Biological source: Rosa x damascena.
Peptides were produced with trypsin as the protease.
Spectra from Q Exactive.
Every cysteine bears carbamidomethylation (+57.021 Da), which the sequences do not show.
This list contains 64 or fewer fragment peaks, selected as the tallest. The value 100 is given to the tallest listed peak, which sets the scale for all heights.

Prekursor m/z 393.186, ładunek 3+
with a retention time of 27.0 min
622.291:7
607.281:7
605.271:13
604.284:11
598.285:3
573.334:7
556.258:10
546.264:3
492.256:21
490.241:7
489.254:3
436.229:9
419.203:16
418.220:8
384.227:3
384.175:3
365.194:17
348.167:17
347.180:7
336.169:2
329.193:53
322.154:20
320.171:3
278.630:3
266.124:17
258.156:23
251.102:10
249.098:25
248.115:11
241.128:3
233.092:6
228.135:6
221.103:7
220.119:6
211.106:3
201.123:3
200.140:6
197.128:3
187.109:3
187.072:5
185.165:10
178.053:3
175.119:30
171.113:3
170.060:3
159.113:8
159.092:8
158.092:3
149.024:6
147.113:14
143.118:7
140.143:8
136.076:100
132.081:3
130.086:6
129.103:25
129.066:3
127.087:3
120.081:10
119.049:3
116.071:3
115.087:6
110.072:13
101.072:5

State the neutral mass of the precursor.
Using (m/z − 1.00728) × 3, the mass is 1176.536 Da.

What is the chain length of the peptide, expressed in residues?
Residues: 10.

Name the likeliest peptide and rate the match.
- QHVAADYAM(+15.99)R - very strong, 99%

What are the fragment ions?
[(101.072, "a1"), (110.072, "Imm-H"), (136.076, "Imm-Y"), (143.118, "int VA-CO"), (158.092, "y1-NH3"), (171.113, "int VA"), (175.119, "y1"), (187.072, "int AD"), (248.115, "b2-H2O"), (249.098, "b2-NH3"), (258.156, "y2-CH4SO"), (266.124, "b2"), (278.630, "y4²⁺"), (322.154, "y2"), (329.193, "y3-CH4SO"), (347.180, "b3-H2O"), (348.167, "b3-NH3"), (365.194, "b3"), (384.175, "b7-H2O²⁺"), (418.220, "b4-H2O"), (419.203, "b4-NH3"), (436.229, "b4"), (489.254, "b5-H2O"), (490.241, "b5-NH3"), (492.256, "y4-CH4SO"), (556.258, "y4"), (604.284, "b6-H2O"), (605.271, "b6-NH3"), (607.281, "y5-CH4SO"), (622.291, "b6")]

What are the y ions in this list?
y1, y2 and y4.

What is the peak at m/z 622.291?
The ion b6 gives the peak at m/z 622.291; it corresponds to the first 6 residues (QHVAAD), charge 1+.

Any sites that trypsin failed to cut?
Count: 0.